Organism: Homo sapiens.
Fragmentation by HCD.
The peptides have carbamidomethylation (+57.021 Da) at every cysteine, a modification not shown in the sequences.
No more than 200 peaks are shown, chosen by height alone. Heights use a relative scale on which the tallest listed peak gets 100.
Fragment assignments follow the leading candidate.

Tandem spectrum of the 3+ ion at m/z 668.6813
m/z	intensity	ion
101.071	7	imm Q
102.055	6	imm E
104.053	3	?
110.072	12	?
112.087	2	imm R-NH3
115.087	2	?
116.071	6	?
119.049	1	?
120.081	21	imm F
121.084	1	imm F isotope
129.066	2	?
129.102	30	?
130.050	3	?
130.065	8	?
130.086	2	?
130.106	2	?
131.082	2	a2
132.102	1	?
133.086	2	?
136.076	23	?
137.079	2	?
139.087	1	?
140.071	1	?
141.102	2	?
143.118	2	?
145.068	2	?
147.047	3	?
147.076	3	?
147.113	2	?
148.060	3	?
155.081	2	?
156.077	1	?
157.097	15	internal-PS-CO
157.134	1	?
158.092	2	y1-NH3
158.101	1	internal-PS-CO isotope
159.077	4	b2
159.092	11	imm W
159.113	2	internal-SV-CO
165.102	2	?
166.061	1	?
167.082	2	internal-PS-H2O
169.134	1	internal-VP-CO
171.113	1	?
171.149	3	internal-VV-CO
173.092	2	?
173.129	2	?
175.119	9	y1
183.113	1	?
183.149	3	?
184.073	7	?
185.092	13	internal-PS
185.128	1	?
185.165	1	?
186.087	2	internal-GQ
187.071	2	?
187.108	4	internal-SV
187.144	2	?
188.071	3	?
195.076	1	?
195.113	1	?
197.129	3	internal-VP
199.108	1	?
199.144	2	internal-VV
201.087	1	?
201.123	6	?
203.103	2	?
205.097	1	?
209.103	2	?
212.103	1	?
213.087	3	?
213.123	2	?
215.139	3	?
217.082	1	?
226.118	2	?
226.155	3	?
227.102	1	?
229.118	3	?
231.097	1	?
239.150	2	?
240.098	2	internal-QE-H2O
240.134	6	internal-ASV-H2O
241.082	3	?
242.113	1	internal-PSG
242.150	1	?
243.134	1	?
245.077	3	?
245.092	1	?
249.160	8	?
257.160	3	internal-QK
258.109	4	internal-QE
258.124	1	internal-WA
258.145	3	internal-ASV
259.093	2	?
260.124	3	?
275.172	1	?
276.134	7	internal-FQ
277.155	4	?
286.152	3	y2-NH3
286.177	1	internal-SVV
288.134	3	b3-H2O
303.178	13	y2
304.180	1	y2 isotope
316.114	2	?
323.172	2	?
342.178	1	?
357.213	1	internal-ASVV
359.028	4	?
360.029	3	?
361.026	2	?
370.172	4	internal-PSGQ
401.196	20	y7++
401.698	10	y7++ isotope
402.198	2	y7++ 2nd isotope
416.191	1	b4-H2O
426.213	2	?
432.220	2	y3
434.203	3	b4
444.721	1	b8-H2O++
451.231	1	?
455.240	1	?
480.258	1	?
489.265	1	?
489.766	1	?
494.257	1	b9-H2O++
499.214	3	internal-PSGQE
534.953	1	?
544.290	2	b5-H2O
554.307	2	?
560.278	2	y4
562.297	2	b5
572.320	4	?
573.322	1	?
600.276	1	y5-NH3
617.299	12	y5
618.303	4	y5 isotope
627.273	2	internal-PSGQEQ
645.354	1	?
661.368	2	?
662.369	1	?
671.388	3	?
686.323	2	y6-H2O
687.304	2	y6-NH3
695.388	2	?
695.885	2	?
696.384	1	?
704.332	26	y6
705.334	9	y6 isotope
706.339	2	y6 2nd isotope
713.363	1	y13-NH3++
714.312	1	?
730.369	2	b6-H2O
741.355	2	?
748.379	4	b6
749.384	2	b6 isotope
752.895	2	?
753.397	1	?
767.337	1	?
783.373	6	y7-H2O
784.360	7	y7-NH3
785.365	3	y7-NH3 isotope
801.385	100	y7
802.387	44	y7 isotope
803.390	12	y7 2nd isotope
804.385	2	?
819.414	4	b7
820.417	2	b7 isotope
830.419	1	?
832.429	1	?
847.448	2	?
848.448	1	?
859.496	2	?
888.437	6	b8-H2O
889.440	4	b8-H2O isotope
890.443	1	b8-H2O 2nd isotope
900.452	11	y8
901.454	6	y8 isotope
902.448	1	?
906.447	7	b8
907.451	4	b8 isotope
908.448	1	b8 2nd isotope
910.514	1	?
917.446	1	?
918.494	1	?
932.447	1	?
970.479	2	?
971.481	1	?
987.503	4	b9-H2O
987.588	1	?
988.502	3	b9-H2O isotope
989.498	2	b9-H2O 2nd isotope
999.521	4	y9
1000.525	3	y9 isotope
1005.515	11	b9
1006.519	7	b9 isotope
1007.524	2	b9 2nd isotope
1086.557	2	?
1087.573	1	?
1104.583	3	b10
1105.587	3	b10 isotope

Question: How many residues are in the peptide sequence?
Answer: 18 amino acid residues.

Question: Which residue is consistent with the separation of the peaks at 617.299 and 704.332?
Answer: The match is serine (S): gap 87.033, residue mass 87.032.

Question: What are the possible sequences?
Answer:
* GTFQKWASVVVPSGQEQR (prob. 99%)

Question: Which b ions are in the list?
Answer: b2, b4, b5, b6, b7, b8, b9 and b10.

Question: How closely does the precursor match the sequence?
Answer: The calculated value is m/z 668.6814, and the resulting error is -0.2 ppm.

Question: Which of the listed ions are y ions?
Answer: y1, y2, y3, y4, y5, y6, y7, y8 and y9.